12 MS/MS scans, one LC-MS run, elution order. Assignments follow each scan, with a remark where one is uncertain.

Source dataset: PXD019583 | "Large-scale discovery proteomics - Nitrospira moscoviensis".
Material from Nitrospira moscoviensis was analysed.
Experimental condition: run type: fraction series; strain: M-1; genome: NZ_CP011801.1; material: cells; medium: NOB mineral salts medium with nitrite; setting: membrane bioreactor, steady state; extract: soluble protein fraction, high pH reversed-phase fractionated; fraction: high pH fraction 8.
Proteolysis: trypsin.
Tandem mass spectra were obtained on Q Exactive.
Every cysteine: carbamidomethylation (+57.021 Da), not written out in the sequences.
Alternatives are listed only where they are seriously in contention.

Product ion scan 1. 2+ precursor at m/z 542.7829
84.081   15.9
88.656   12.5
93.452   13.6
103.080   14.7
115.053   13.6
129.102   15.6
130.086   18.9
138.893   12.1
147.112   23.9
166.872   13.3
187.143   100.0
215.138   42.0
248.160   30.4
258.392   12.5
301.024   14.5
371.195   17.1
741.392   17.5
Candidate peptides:
#1 TLEHLNETK (secure)
Ions assigned: y1 = 147.112 | y2 = 248.160 | y6 = 741.392 | y6++ = 371.195 | b2 = 215.138 | y1-H2O = 129.102 | y1-NH3 = 130.086 | a2 = 187.143 | imm(K-NH3) = 84.081

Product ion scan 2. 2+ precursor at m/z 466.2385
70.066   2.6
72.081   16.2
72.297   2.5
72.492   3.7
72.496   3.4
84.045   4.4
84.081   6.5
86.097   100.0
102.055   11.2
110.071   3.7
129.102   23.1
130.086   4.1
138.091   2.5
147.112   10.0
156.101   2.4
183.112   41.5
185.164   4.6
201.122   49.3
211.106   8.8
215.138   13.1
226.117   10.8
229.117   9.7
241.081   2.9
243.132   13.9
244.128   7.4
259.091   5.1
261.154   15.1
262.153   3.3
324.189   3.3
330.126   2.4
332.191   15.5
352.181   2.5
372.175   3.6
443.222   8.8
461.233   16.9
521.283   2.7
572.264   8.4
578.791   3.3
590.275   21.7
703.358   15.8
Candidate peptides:
#1 EVLEEANK (secure)
Ions assigned: y1 = 147.112 | y2 = 261.154 | y3 = 332.191 | y4 = 461.233 | y5 = 590.275 | y6 = 703.358 | y6++ = 352.181 | b2 = 229.117 | y1-H2O = 129.102 | y1-NH3 = 130.086 | y2-NH3 = 244.128 | y4-H2O = 443.222 | y5-H2O = 572.264 | b2-H2O = 211.106 | b3-H2O = 324.189 | a1 = 102.055 | a2 = 201.122 | int. LE-CO = 215.138 | int. EE-H2O = 241.081 | int. LE = 243.132 | int. EE = 259.091 | int. EEA = 330.126 | int. LEE = 372.175 | imm(V) = 72.081 | imm(E-H2O) = 84.045 | imm(K-NH3) = 84.081 | imm(L/I) = 86.097

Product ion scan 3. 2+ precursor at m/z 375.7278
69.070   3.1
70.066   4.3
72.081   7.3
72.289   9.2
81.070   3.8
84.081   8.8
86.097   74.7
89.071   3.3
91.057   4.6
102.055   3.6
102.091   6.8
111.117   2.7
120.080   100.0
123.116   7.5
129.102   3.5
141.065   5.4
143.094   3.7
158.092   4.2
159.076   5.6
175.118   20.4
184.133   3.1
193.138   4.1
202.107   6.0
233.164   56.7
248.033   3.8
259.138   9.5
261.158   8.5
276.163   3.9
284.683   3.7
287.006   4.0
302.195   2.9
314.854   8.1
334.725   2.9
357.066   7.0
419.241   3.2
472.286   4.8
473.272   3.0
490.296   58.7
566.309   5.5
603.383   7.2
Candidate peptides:
#1 FTKLGGK (uncertain)
Ions assigned: y3 = 261.158 | y6 = 603.383 | y6++ = 302.195 | b4 = 490.296 | y1-H2O = 129.102 | b4-H2O = 472.286 | b4-NH3 = 473.272 | imm(K-NH3) = 84.081 | imm(L/I) = 86.097 | imm(F) = 120.080

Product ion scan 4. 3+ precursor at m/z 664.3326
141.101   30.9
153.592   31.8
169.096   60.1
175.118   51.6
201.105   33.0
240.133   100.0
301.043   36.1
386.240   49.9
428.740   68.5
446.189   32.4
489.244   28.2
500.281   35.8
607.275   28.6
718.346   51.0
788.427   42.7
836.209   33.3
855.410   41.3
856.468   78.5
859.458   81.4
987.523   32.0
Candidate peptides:
#1 GTKVDGIYDADPMKNPAAK (uncertain)
Ions assigned: y5 = 500.281 | y8 = 856.468 | y8++ = 428.740 | b4 = 386.240 | int. PAA = 240.133

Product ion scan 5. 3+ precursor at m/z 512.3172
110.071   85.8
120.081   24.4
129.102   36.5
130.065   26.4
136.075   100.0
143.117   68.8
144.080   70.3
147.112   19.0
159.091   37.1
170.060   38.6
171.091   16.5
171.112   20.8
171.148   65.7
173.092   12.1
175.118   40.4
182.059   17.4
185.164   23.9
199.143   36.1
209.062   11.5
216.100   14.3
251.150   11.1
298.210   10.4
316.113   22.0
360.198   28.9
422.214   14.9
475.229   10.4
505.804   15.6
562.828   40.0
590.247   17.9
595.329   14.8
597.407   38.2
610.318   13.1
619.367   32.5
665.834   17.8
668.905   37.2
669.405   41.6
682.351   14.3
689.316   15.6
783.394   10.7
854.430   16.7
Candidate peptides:
#1 VVVINTALLPRPSR (probable)
Ions assigned: y1 = 175.118 | y9++ = 505.804 | y10++ = 562.828 | y11++ = 619.367 | y12++ = 668.905 | b2 = 199.143 | b3 = 298.210 | y5-NH3 = 595.329 | a2 = 171.148 | y12++ isotope = 669.405

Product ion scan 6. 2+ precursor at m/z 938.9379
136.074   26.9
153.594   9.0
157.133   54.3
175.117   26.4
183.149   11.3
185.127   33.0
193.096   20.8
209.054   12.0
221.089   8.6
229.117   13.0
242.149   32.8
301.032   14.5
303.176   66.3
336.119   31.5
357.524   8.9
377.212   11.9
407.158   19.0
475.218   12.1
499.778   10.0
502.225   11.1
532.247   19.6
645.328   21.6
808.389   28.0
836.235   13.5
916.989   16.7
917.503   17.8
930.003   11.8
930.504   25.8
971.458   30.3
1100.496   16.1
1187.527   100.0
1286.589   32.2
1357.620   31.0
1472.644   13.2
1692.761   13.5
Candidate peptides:
#1 AIGYDAVSEYYINDAGR (secure)
Ions assigned: y1 = 175.117 | y3 = 303.176 | y5 = 532.247 | y6 = 645.328 | y7 = 808.389 | y8 = 971.458 | y9 = 1100.496 | y10 = 1187.527 | y11 = 1286.589 | y12 = 1357.620 | y13 = 1472.644 | y15 = 1692.761 | b2 = 185.127 | b3 = 242.149 | b5-H2O = 502.225 | a2 = 157.133 | int. GY-CO = 193.096 | int. GY = 221.089 | int. GYD = 336.119 | imm(Y) = 136.074

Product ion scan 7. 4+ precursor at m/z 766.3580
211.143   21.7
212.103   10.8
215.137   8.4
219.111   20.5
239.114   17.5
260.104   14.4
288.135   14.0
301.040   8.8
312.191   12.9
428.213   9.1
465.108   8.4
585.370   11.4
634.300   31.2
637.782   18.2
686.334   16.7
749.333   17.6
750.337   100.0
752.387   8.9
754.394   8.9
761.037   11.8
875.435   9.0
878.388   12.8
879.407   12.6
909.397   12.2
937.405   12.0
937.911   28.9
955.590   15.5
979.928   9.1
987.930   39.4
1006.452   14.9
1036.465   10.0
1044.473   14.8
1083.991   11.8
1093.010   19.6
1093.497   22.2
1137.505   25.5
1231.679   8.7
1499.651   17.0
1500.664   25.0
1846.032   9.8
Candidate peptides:
#1 FAMQVGMLPLTGTTDPQHMKEDLECGR (probable)
Ions assigned: y8 = 1006.452 | y9 = 1137.505 | y10++ = 637.782 | y12 = 1499.651 | y12++ = 750.337 | y16++ = 937.405 | y17++ = 987.930 | y18++ = 1044.473 | y19++ = 1093.010 | b2 = 219.111 | b6 = 634.300 | y19-H2O++ = 1083.991 | int. LP = 211.143 | int. LT = 215.137 | int. MQ = 260.104 | int. VGM = 288.135 | int. PLT = 312.191 | y12 isotope = 1500.664

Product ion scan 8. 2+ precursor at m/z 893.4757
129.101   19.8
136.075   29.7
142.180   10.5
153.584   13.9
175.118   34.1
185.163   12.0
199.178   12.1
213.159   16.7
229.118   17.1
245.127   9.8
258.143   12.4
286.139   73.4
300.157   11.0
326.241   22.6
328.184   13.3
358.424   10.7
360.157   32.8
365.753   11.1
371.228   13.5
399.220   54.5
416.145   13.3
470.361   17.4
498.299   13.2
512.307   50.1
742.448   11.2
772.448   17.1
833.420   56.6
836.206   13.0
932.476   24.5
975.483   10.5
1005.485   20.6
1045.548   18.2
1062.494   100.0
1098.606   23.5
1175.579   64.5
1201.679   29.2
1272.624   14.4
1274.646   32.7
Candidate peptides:
#1 ADVLLVLGGDGTMLNAAR (probable)
Ions assigned: y1 = 175.118 | y8 = 833.420 | y10 = 1005.485 | y11 = 1062.494 | y12 = 1175.579 | y13 = 1274.646 | b3 = 286.139 | b4 = 399.220 | b5 = 512.307 | a3 = 258.143 | a4 = 371.228 | int. VL-CO = 185.163 | int. VL = 213.159 | int. VLL = 326.241 | int. DVL = 328.184

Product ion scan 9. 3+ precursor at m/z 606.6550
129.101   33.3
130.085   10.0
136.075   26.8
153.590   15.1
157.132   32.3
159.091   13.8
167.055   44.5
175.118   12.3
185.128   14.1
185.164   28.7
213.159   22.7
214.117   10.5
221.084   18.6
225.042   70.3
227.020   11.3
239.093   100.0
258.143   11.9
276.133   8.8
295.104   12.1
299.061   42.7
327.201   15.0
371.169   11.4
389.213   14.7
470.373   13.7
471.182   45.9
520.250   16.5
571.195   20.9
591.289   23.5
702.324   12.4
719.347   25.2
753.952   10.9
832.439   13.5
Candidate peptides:
#1 VLVNLFDNAIQAMNQK (probable)
Ions assigned: y3 = 389.213 | y4 = 520.250 | y5 = 591.289 | y6 = 719.347 | b2 = 213.159 | y1-H2O = 129.101 | y1-NH3 = 130.085 | y2-NH3 = 258.143 | y6-NH3 = 702.324 | a2 = 185.164 | int. LVN = 327.201

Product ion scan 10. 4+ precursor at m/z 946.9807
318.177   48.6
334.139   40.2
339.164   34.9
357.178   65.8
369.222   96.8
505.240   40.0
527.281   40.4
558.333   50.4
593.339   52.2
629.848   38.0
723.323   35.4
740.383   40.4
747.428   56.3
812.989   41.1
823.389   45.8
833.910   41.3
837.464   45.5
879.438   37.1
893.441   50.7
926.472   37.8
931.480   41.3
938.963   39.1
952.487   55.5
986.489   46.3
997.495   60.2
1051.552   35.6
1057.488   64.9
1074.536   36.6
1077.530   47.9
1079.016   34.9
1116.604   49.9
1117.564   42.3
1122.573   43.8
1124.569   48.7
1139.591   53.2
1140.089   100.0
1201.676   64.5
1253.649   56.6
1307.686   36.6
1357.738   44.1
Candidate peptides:
#1 VVFSRPLTTDHPEADTQVKPGEFINIAFAVWDGK (uncertain)
Ions assigned: y4 = 505.240 | y8 = 893.441 | b10 = 1116.604 | b11 = 1253.649 | b13++ = 740.383 | b18++ = 997.495 | y19-H2O++ = 1051.552 | b17-H2O++ = 938.963

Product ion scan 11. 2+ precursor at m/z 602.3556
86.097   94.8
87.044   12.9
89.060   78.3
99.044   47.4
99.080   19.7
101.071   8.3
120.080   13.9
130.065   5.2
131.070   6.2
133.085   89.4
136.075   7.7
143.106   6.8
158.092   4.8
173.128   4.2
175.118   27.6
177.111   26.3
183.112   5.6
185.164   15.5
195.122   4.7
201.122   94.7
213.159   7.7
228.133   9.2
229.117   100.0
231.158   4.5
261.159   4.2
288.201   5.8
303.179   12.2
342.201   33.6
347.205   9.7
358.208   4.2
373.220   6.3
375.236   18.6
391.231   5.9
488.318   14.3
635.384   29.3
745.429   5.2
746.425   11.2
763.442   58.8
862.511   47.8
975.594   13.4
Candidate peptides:
#1 DLLVQFLSLR (secure)
Ions assigned: y1 = 175.118 | y2 = 288.201 | y3 = 375.236 | y4 = 488.318 | y5 = 635.384 | y6 = 763.442 | y7 = 862.511 | y8 = 975.594 | b2 = 229.117 | b3 = 342.201 | y1-NH3 = 158.092 | y3-NH3 = 358.208 | y6-H2O = 745.429 | y6-H2O++ = 373.220 | a2 = 201.122 | int. LV-CO = 185.164 | int. LV = 213.159 | int. VQ = 228.133 | int. FL = 261.159 | imm(L/I) = 86.097 | imm(Q) = 101.071 | imm(F) = 120.080

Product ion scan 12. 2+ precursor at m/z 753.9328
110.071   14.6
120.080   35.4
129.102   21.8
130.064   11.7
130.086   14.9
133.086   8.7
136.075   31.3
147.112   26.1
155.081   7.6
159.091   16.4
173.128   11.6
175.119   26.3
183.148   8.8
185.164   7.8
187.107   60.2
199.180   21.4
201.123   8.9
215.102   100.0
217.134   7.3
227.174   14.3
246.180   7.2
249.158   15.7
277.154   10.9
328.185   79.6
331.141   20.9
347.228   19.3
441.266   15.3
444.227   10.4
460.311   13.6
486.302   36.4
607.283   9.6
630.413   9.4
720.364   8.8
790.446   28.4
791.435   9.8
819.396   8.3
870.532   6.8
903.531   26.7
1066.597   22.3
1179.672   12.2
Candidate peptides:
#1 DVILYLCGLLTVK (secure)
Ions assigned: y1 = 147.112 | y2 = 246.180 | y3 = 347.228 | y4 = 460.311 | y6 = 630.413 | y7 = 790.446 | y8 = 903.531 | y9 = 1066.597 | y10 = 1179.672 | b2 = 215.102 | b3 = 328.185 | b4 = 441.266 | y1-H2O = 129.102 | y1-NH3 = 130.086 | a2 = 187.107 | int. TV-CO = 173.128 | int. IL-CO = 199.180 | int. TV = 201.123 | int. IL = 227.174 | int. LY-CO = 249.158 | int. LY = 277.154 | int. LCG = 331.141 | int. LCGL = 444.227 | imm(Y) = 136.075